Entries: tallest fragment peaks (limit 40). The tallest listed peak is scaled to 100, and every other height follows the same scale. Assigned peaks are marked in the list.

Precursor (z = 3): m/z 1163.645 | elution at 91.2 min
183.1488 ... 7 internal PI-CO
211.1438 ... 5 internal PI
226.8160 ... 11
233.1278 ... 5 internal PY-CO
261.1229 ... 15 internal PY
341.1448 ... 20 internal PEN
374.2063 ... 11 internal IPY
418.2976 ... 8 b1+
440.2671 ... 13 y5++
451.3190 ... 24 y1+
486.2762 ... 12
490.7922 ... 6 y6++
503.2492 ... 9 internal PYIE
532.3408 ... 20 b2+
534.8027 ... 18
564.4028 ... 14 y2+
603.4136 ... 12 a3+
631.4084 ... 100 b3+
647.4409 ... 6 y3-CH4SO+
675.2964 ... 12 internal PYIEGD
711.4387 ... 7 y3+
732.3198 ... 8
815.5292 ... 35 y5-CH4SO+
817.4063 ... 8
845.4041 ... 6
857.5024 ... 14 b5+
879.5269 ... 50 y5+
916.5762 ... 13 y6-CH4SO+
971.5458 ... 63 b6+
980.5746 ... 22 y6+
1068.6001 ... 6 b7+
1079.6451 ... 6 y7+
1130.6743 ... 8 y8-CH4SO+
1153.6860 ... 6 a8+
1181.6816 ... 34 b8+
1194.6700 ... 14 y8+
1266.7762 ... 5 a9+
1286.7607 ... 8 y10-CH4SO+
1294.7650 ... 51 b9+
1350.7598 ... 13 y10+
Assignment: [+304.2071]-LNVPENPIIPYIEGDGIGVDVTPAM[+15.9949]LK[+304.2071]
ID confidence: 99%
Other candidates: none close
Elemental formula: C146[13C]14H260N32[15N]4O47S
Calculated monoisotopic mass: 3487.9133 Da
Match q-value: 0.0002

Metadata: enzyme=trypsin. MS/MS acquired on Orbitrap Fusion Lumos.